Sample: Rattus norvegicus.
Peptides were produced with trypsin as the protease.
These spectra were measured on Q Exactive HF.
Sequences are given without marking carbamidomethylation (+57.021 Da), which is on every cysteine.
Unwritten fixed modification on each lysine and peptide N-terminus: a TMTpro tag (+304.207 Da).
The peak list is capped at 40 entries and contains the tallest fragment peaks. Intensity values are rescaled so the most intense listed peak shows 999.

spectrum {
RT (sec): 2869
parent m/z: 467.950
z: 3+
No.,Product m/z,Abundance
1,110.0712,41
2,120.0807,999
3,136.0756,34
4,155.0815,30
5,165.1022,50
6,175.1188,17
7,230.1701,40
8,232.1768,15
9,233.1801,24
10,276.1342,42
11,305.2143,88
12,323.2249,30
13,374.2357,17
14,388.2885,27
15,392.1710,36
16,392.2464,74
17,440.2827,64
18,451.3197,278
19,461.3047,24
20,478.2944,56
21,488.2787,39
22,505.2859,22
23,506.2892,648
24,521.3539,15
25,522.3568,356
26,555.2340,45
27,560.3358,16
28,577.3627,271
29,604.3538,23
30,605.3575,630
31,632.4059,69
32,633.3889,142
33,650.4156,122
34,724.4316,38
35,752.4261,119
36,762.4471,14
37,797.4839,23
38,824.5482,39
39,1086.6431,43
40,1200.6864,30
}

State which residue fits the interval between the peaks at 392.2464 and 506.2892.
Difference 114.0428, in line with asparagine (N) (residue mass 114.0429).

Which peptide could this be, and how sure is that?
- SNVFQAK [0.99]

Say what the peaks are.
120.0807 immonium F; 276.1342 internal-FQ; 305.2143 tag ion; 392.2464 b1; 451.3197 y1; 478.2944 a2; 488.2787 b2-H2O; 506.2892 b2; 522.3568 y2; 577.3627 a3; 605.3575 b3; 632.4059 y3-H2O; 633.3889 y3-NH3; 650.4156 y3; 724.4316 a4; 752.4261 b4; 797.4839 y4

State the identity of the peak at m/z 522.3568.
The ion y2 gives the peak at m/z 522.3568; it corresponds to the last 2 residues (AK), charge 1+.

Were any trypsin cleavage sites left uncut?
The peptide contains none.

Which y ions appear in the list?
y1, y2, y3 and y4.

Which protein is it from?
DDB1- and CUL4-associated factor 8 (Dcaf8, Q5U2M6), residues 231 to 237; number of other genes with the same peptide: 1.